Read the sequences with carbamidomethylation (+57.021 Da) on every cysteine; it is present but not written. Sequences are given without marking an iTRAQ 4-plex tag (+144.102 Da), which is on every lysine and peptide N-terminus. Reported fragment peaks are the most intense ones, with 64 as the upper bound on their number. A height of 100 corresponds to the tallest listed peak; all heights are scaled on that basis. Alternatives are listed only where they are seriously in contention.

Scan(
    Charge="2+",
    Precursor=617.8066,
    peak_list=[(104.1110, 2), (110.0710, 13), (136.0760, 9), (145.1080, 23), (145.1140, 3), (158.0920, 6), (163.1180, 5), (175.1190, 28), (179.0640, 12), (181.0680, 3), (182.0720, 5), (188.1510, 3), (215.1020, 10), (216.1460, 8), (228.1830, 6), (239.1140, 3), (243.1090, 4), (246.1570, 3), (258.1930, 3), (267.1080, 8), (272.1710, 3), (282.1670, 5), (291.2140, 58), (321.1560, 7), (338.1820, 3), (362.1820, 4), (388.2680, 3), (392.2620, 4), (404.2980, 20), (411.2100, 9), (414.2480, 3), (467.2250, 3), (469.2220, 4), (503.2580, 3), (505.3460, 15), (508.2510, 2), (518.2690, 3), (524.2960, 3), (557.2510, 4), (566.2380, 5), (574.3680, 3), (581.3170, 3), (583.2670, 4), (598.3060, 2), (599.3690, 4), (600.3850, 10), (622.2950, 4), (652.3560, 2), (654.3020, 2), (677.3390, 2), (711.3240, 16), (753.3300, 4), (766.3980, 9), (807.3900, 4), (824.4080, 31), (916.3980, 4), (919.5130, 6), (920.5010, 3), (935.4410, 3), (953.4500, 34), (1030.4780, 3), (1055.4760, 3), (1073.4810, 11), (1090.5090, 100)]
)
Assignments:
ion	m/z
immonium H	110.0710
immonium Y	136.0760
tag ion	145.1080
y1-NH3	158.0920
y1	175.1190
internal-GAN	243.1090
b1	282.1670
y2-NH3	321.1560
y2	338.1820
b2	411.2100
y3	469.2220
b3	524.2960
y4-NH3	566.2380
b4	581.3170
y4	583.2670
b5	652.3560
y5	654.3020
y6	711.3240
b6	766.3980
y7	824.4080
y8-H2O	935.4410
y8	953.4500
Proposed peptides:
1) HELGANMYR - confident
Elemental formula: C50[13C]3H83N16[15N]O15S
Theoretical neutral mass: 1233.6046 Da
Explained intensity: 38%
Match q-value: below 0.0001
Source protein: Choline dehydrogenase, mitochondrial (Chdh, Q8BJ64)
Location: 175-183
Precursor neutral mass: 1233.599 Da

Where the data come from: This one is from Mus musculus. The sample: material: sperm; itraq mix: Cmtm4 knockout and wild type. Proteins were subjected to digestion with trypsin. Measured on Q Exactive.